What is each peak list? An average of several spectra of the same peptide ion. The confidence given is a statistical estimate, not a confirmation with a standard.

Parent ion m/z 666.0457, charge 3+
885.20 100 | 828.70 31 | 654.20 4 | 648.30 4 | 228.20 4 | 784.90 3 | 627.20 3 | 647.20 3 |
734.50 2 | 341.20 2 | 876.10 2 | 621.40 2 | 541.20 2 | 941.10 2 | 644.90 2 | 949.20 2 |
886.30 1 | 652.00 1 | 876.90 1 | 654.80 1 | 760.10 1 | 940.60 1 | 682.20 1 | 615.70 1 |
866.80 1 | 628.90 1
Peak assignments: 734.50 [y12(2+)]; 784.90 [y13(2+)]; 828.70 [y14(2+)]; 885.20 [y15(2+)]; 228.20 [b2]; 341.20 [b3]; 648.30 [b12(2+)]; 876.10 [y15-H2O(2+)]
Sequence: VQLSTLDAILLQFEHLR
Certainty: 90%
Mods: none | Formula: C91H150N24O26 | Theoretical neutral mass: 1995.1153 Da | Share of listed intensity explained: 82% | Cleavages seen: 5 of 16 | Protein match: Septation initiation protein sid4 (sid4, O60187)

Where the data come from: The analysed material came from Schizosaccharomyces pombe. The spectra were recorded with CID fragmentation. Fragments were measured at unit resolution, so match them within 0.5 m/z.